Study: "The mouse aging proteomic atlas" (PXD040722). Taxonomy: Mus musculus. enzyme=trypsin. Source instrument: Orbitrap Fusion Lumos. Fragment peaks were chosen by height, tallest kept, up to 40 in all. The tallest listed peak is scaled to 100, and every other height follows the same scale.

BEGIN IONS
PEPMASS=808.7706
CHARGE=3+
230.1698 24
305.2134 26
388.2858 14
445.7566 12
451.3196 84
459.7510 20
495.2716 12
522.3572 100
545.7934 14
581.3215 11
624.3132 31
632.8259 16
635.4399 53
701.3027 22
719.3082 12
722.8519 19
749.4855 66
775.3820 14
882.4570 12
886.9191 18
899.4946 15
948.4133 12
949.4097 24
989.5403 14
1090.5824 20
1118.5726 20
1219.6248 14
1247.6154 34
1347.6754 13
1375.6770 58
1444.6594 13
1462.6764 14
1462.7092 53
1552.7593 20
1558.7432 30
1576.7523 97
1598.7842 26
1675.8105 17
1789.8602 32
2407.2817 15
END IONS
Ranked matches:
* [TMTpro]-RQAEEAEEQSNVNLAK[TMTpro]: near certain
PTMs: a TMTpro tag on the N-terminus and a TMTpro tag on K16
Elemental formula: C89[13C]14H172N26[15N]4O36
Calculated monoisotopic mass: 2423.2902 Da
Share of listed intensity explained: 74%
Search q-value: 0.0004
Fragment matches: 305.21 is whole tag, 451.32 is y1, 459.75 is b5²⁺, 495.27 is b6²⁺, 522.36 is y2, 624.31 is b8²⁺, 635.44 is y3, 722.85 is b10-H2O²⁺, 749.49 is y4, 886.92 is b13-NH3²⁺, 989.54 is b6, 1090.58 is a7, 1118.57 is b7, 1219.62 is a8, 1247.62 is b8, 1347.68 is a9, 1375.68 is b9, 1462.71 is b10, 1558.74 is b11-H2O, 1576.75 is b11, 1675.81 is b12, 1789.86 is b13